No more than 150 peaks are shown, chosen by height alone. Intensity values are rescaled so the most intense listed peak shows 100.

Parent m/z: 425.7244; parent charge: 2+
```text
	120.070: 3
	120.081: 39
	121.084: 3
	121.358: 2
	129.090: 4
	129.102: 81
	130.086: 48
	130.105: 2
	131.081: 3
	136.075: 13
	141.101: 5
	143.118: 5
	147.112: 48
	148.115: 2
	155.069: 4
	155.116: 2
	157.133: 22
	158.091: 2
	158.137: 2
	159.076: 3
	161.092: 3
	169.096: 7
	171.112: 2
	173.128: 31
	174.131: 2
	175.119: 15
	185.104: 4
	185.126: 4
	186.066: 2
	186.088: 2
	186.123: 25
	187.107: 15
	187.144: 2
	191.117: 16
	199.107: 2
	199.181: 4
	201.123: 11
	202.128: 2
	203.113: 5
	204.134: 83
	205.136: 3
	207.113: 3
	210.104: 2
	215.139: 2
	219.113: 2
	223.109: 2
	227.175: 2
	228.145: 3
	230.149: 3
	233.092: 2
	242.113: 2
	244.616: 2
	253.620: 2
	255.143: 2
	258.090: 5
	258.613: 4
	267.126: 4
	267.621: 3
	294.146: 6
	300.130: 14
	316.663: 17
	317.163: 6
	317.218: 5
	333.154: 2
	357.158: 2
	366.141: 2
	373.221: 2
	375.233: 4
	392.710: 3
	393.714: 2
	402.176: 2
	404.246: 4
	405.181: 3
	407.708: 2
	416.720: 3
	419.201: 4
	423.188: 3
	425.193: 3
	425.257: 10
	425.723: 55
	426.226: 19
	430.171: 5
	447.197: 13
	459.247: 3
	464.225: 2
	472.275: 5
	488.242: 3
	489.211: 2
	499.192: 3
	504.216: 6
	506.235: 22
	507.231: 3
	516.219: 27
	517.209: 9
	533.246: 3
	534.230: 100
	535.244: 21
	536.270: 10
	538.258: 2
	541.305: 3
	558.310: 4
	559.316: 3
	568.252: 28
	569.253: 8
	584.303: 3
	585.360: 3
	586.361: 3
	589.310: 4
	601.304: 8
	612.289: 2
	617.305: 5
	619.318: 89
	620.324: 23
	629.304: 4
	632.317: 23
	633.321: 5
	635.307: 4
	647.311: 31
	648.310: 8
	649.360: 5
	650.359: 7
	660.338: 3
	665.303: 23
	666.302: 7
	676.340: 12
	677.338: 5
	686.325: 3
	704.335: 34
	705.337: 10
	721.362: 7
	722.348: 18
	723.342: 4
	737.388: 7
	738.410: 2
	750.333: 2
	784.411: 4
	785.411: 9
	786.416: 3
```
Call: [Formyl]-RDFSIGK [probable, 85%]; alternatively another sequence or form [unlikely, 15%]
Formula: C37H59N11O12 | Calculated mass: 849.4345 Da | Stretches of unproven order: none
Assigned peaks: 147.11 y1, 204.13 y2, 317.22 y3, 404.25 y4, 185.10 b1, 300.13 b2, 447.20 b3, 534.23 b4, 267.62 b4^2+, 647.31 b5, 704.34 b6, 129.10 y1-H2O, 130.09 y1-NH3, 186.12 y2-H2O, 187.11 y2-NH3, 430.17 b3-NH3, 516.22 b4-H2O, 258.61 b4-H2O^2+, 629.30 b5-H2O, 686.33 b6-H2O, 419.20 a3, 506.24 a4, 619.32 a5, 676.34 a6, 416.72 precursor-H2O^2+, 425.72 precursor^2+, 143.12 internal IG-CO, 171.11 internal IG, 173.13 internal SI-CO, 201.12 internal SI, 120.08 immonium F, 121.08 immonium F M+1, 130.11 y1-H2O M+1, 148.12 y1 M+1, 174.13 internal SI-CO M+1, 202.13 internal SI M+1, 205.14 y2 M+1, 426.23 precursor^2+ M+1, 620.32 a5 M+1, 648.31 b5 M+1, 677.34 a6 M+1, 705.34 b6 M+1

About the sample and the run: Conditions of this sample: organism: Undaria pinnatifida; medium: Provasoli enriched seawater; extract: acid-extracted histones, in-gel trypsin digest; method: Orbitrap Astral, data-dependent acquisition. Protease: trypsin. MS/MS fragmentation: HCD.